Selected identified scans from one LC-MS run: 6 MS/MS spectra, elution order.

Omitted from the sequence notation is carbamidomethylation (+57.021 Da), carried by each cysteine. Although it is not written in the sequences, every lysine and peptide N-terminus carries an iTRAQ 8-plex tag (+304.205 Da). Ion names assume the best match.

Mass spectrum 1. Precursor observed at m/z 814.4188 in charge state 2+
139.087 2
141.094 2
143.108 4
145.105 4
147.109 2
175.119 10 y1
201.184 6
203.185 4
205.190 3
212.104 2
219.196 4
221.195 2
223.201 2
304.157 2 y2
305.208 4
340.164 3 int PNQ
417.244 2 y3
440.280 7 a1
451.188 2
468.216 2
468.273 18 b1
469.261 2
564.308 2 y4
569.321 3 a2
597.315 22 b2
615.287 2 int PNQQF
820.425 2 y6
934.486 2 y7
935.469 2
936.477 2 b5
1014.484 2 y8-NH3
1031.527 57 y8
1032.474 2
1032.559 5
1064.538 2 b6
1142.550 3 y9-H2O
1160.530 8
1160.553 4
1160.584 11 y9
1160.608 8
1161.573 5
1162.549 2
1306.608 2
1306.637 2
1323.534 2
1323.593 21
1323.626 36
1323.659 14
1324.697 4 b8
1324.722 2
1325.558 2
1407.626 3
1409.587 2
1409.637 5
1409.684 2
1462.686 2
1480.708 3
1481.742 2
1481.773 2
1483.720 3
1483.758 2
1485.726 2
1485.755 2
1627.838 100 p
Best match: YEPNQQFLER
Conf.: 0.99
Modifications: only the fixed ones | Elemental formula: C66[13C]7H110N19[15N]O22 | Cleavages seen: 9 of 9

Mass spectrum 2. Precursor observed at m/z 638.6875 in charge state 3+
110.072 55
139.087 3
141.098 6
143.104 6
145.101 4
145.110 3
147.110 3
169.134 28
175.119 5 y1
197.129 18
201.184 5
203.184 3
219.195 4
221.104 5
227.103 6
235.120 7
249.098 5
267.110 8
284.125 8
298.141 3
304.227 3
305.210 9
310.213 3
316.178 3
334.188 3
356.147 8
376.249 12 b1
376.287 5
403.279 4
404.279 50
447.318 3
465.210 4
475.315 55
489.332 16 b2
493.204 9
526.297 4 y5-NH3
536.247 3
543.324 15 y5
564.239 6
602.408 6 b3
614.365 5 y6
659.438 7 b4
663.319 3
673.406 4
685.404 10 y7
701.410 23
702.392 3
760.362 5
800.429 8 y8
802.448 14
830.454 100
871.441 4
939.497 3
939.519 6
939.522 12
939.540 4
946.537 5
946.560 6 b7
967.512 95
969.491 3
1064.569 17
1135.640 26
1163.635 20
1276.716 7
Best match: ALIGATDPADAAPGTIR
Conf.: 0.90
Modifications: only the fixed ones | Elemental formula: C76[13C]7H140N23[15N]O27 | Cleavages seen: 10 of 16

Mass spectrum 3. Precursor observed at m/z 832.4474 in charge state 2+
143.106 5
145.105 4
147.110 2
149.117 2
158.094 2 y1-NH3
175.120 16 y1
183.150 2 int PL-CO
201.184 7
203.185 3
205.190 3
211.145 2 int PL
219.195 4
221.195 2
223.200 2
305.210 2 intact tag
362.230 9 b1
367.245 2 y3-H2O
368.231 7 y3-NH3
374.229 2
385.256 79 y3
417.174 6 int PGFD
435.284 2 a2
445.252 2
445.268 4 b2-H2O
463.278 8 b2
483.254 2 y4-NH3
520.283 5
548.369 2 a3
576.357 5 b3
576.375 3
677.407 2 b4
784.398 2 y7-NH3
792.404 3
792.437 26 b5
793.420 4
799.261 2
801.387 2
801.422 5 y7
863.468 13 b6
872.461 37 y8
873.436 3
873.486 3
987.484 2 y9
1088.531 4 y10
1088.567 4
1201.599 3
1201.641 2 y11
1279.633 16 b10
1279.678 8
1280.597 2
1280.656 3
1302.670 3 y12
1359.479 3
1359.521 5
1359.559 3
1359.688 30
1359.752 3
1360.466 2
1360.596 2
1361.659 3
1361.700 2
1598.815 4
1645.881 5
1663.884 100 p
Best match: GTITDAPGFDPLR
Conf.: 0.99
Modifications: only the fixed ones | Elemental formula: C67[13C]7H118N19[15N]O23 | Cleavages seen: 8 of 12

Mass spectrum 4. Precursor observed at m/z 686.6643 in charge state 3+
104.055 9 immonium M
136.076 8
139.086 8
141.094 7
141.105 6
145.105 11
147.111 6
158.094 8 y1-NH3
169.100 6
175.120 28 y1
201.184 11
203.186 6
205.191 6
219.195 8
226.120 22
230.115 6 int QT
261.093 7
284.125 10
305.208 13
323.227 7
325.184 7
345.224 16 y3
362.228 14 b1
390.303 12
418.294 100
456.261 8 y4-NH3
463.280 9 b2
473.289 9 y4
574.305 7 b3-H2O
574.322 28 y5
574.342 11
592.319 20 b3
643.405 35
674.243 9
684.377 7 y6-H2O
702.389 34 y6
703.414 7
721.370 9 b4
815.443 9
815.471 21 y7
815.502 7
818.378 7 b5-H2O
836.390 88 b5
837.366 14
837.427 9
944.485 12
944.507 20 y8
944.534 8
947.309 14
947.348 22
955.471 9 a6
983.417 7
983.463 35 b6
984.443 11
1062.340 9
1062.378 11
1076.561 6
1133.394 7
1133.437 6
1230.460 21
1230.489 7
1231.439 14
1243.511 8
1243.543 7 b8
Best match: GTEEDFMELQTQGIR
Conf.: 0.90
Modifications: only the fixed ones | Elemental formula: C80[13C]7H140N23[15N]O31S | Cleavages seen: 13 of 14

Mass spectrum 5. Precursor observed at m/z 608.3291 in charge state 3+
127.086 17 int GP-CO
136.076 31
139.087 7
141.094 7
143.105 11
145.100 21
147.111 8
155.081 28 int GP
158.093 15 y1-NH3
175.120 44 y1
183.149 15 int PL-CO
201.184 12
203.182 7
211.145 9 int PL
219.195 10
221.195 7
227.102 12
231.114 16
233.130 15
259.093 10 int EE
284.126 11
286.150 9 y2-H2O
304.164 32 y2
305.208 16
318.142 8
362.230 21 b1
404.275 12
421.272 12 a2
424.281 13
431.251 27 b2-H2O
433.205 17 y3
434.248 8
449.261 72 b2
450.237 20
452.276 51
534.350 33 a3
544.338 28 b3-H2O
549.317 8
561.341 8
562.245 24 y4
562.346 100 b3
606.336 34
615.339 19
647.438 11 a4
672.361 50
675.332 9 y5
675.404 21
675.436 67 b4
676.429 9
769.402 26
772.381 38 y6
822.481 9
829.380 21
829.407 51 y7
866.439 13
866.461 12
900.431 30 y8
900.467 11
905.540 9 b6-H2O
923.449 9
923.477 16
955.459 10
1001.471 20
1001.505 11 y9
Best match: GSLLFTAGPLEEER
Conf.: 0.99
Modifications: only the fixed ones | Elemental formula: C74[13C]7H131N20[15N]O26 | Cleavages seen: 13 of 13

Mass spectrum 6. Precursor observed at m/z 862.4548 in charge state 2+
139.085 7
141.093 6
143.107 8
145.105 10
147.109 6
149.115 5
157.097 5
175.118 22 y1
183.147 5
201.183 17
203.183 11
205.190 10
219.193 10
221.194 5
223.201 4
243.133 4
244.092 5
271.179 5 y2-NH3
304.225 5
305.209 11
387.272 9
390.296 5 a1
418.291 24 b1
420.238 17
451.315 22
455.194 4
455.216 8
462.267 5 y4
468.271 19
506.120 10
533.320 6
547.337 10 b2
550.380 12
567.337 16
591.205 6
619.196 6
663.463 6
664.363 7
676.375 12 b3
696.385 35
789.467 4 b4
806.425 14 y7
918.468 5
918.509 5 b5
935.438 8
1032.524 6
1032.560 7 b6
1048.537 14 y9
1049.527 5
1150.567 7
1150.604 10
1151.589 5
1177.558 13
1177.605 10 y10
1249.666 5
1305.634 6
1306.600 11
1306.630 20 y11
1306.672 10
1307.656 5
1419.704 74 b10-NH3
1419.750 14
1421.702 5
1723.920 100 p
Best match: LEELENMVSSLR
Conf.: 0.99
Modifications: only the fixed ones | Elemental formula: C66[13C]7H126N19[15N]O25S | Cleavages seen: 8 of 11

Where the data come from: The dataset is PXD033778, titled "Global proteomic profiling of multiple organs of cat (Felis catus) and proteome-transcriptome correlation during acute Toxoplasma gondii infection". Taxonomy: Felis catus. Sample details: time: 7 days post-infection. Peptides were generated by digestion with trypsin. The instrument used was TripleTOF 5600.